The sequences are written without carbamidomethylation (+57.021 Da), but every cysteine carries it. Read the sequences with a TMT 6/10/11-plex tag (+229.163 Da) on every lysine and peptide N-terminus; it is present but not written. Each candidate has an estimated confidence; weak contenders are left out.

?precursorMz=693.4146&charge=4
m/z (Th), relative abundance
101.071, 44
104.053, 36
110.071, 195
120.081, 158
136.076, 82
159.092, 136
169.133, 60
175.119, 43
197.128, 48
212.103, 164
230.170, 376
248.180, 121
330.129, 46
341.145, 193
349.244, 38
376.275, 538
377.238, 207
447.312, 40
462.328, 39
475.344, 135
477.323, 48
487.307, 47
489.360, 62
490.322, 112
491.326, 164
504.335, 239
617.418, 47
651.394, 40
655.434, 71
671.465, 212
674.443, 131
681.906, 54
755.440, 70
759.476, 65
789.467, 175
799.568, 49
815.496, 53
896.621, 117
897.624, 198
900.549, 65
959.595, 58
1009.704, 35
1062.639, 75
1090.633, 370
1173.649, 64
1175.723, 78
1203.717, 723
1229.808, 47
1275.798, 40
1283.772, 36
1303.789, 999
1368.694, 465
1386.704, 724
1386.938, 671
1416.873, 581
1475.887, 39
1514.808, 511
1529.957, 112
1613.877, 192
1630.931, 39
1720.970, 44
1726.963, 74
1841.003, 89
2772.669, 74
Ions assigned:
376.28 → y1 +K
504.34 → y2 +Q
617.42 → y3 +L
674.44 → y4 +G
789.47 → y5 +D
759.48 → b3 +GKD
959.60 → b5 +LS
1090.63 → b6 +M
1203.72 → b7 +I
487.31 → y2-NH3
1062.64 → a6
1175.72 → a7
341.15 → internal PNE
101.07 → imm. Q
104.05 → imm. M
230.17 → whole tag
Best candidate: GKDLSMIVLLPNEIDGLQK [almost certain]
Modifications: only the fixed ones | Calculated monoisotopic mass: 2769.6283 Da | Intensity explained: 29% | Backbone bonds with an ion: 9 of 18 | Precursor neutral mass: 2769.629 Da

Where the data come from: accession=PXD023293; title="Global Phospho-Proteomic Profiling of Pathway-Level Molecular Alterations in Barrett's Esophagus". The biological material was derived from Homo sapiens. Protein digestion was performed with trypsin. MS/MS acquired on Q Exactive HF-X. These are deconvoluted peaks, so an ion of higher charge, the precursor included, can appear at its 1+ m/z.